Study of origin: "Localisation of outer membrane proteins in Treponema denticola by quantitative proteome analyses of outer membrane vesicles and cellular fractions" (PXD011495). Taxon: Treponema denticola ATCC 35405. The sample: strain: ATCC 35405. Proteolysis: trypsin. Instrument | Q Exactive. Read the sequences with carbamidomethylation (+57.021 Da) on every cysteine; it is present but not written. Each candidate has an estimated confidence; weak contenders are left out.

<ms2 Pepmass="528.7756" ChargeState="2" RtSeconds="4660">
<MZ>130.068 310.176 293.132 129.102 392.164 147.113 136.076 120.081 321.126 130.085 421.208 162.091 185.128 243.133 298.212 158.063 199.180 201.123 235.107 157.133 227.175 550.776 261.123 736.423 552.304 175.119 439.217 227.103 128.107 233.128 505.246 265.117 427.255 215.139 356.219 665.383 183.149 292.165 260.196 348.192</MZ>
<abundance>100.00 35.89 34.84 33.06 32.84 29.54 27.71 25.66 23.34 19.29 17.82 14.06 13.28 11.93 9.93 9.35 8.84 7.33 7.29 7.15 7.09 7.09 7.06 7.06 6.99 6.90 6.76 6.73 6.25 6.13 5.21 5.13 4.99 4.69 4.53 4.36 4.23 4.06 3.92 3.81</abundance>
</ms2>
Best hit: [Delta:H(2)C(2)]-MYALIEYK
Estimated confidence: 0.90
Share of listed intensity explained: 83%
Organism: Treponema denticola
Residues the ladder does not order: none
Peak annotations: 147.113 -> y(1) | 310.176 -> y(2) | 439.217 -> y(3) | 552.304 -> y(4) | 665.383 -> y(5) | 736.423 -> y(6) | 158.063 -> b(1) | 321.126 -> b(2) | 392.164 -> b(3) | 505.246 -> b(4) | 129.102 -> y(1)-H2O | 130.085 -> y(1)-NH3 | 292.165 -> y(2)-H2O | 421.208 -> y(3)-H2O | 130.068 -> a(1) | 293.132 -> a(2) | 157.133 -> internal AL-CO | 185.128 -> internal AL | 199.180 -> internal LI-CO | 215.139 -> internal IE-CO | 227.175 -> internal LI | 235.107 -> internal YA | 243.133 -> internal IE | 298.212 -> internal ALI | 348.192 -> internal YAL | 356.219 -> internal LIE | 427.255 -> internal ALIE | 136.076 -> immonium Y